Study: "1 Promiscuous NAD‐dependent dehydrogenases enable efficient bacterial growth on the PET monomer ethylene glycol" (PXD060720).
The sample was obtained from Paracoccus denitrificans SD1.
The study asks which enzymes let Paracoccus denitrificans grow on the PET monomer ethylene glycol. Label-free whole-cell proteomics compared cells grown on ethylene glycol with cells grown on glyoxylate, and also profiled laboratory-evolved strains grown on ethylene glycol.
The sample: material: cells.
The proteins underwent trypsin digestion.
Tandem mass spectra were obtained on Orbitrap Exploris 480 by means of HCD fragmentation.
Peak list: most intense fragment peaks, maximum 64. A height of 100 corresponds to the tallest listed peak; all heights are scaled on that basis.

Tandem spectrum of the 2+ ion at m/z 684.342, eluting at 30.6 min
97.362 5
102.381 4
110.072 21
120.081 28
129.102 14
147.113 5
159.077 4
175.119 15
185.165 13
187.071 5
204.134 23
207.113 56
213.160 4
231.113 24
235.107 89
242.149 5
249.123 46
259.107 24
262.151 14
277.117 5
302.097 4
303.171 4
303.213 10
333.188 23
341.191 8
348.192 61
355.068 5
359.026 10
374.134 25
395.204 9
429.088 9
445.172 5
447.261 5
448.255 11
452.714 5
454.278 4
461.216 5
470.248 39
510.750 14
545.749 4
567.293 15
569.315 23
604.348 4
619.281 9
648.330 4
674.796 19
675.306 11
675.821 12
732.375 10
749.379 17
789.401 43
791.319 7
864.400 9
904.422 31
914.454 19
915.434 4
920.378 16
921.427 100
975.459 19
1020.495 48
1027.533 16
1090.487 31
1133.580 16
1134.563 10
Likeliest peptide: SFLVGDTETDRK
Est. probability: 0.99
Chemical formula: C58H94N16O22 | Explained intensity: 44% | Protein match: phosphoglycolate phosphatase (Pden_0617, A1AZN5) | Protein positions: 168-179 | Taxon: Paracoccus denitrificans | Stretches of unproven order: S1-F2, E8-D10
Explained peaks:
120.081	Imm-F
129.102	y1-H2O
147.113	y1
185.165	int. LV-CO
207.113	a2
213.160	int. LV
235.107	b2
303.213	y2
348.192	b3
447.261	b4
461.216	y8++
510.750	y9++
567.293	y10++
648.330	y5
749.379	y6
864.400	y7
921.427	y8
1020.495	y9
1133.580	y10